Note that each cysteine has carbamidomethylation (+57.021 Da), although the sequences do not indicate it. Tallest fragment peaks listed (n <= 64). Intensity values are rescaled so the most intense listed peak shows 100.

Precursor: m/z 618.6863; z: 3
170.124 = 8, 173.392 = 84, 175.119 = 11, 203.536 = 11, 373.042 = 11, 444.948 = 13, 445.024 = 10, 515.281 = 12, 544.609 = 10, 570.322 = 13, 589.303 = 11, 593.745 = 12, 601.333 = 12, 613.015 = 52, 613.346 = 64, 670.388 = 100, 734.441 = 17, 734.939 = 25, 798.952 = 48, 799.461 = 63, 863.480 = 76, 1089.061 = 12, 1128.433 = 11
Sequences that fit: {"KEEKPVVTAEVAELRR": 0.90}
Calculated mass: 1853.0371 Da
Error: +0.0 ppm
Cleavages seen: 5 of 15
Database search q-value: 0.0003
Organism: Ferrimicrobium acidiphilum
Observed mass: 1853.037 Da
Order not fixed by the main ion series: P5-R15
Matched peaks:
y1	175.119
b4	515.281
prec-17^3+	613.015
y11-17^2+	613.346
y12^2+	670.388
y13^2+	734.441
y13^2+ M+1	734.939
y14^2+	798.952
y15^2+	863.480

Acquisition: The sample derives from Ferrimicrobium acidiphilum DSM 19497. Conditions of this sample: run type: fraction series; strain: DSM 19497; material: cells; fraction: basic reverse phase fraction 05. Digestion was done with trypsin. The measurements used Orbitrap Fusion as the mass spectrometer and HCD for fragmentation.